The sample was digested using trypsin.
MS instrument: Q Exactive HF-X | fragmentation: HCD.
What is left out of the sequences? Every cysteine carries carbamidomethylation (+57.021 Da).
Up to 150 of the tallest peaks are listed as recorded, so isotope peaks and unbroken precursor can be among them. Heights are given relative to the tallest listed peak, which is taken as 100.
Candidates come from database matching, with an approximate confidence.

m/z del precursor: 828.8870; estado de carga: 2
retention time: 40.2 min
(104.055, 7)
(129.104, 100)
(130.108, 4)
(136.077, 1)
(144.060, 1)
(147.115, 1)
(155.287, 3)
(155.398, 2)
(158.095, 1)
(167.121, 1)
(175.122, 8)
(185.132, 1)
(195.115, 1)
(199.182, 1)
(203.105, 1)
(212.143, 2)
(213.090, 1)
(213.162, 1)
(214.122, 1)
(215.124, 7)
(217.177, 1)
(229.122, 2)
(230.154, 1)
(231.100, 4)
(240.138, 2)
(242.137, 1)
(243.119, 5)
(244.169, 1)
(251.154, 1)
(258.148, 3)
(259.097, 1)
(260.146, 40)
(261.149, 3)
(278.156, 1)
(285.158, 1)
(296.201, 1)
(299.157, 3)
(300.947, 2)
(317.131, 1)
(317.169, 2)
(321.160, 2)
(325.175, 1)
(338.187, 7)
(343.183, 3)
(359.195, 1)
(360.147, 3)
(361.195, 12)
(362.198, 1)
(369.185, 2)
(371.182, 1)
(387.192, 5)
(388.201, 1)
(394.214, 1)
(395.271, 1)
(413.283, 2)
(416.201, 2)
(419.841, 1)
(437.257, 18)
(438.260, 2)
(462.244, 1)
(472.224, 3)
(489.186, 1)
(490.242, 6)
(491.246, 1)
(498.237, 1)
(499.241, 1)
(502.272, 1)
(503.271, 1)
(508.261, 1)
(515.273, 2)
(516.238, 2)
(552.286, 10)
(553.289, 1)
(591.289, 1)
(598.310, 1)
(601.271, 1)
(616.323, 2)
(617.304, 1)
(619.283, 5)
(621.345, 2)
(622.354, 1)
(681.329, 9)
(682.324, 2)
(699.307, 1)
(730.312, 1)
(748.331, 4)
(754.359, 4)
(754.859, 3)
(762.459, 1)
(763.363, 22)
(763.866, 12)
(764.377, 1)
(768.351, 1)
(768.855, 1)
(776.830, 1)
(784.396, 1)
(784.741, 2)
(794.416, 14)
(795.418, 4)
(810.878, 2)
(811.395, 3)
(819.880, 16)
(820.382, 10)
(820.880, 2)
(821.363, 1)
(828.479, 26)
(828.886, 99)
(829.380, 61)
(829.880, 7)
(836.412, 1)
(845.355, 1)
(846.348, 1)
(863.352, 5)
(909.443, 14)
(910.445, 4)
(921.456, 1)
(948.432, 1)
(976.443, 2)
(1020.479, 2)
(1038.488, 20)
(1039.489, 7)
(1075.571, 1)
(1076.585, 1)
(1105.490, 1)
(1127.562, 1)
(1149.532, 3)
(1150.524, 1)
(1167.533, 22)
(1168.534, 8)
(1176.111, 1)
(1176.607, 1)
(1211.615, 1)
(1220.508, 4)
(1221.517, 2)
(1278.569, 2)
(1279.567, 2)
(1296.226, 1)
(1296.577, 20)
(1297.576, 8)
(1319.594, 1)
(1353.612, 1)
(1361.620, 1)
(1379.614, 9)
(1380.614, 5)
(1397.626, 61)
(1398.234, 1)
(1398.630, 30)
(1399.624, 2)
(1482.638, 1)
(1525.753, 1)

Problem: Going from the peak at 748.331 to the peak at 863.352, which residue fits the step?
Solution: The observed gap, 115.021, agrees with the residue mass of aspartate (D), 115.027.

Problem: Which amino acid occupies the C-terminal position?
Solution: Arginine, written R.

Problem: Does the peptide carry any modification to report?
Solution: None.

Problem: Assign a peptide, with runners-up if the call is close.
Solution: MKTEEEDLEDVYR 99%

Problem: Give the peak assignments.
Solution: imm(M) (104.06); imm(Y) (136.08); y1-NH3 (158.10); y1 (175.12); internal-TE-CO (203.11); internal-KT-H2O (212.14); internal-TE-H2O (213.09); internal-DL (229.12); internal-KT (230.15); internal-TE (231.10); b2-H2O (242.14); b2-NH3 (243.12); internal-EE (259.10); b2 (260.15); b2+i (261.15); y2-NH3 (321.16); y2 (338.19); b3-H2O (343.18); internal-KTE (359.20); internal-TEE (360.15); b3 (361.20); b3+i (362.20); y3 (437.26); y3+i (438.26); a4 (462.24); b4-H2O (472.22); internal-TEEE (489.19); b4 (490.24); b4+i (491.25); y4 (552.29); y4+i (553.29); a5 (591.29); b5-H2O (601.27); b5 (619.28); y5 (681.33); b6-H2O (730.31); b6 (748.33); y12-H2O(2+) (754.36); y12-H2O(2+)+i (754.86); y12(2+) (763.36); y12(2+)+i (763.87); y6 (794.42); y6+i (795.42); p-H2O(2+) (819.88); p-H2O(2+)+i (820.38); p-H2O(2+)+2i (820.88); p(2+) (828.89); p(2+)+i (829.38); p(2+)+2i (829.88); b7 (863.35); y7 (909.44); y7+i (910.45); b8 (976.44); y8-H2O (1020.48); y8 (1038.49); y8+i (1039.49); b9 (1105.49); y9-H2O (1149.53); y9 (1167.53); y9+i (1168.53); b10 (1220.51); b10+i (1221.52); y10-H2O (1278.57); y10-H2O+i (1279.57); y10 (1296.58); y10+i (1297.58); b11 (1319.59); y11-H2O (1379.61); y11-H2O+i (1380.61); y11 (1397.63); y11+i (1398.63); y11+2i (1399.62)

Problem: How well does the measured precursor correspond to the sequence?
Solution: Against the calculated m/z of 828.8747, the error is +14.8 ppm.

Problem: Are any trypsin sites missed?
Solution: The chain stayed uncut after K2, which makes 1.

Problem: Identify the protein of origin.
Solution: Nucleoid occlusion protein (noc, A0A2R8A4P8, Carnobacterium divergens), residues 277 to 289 (other genes whose proteins hold it: 1).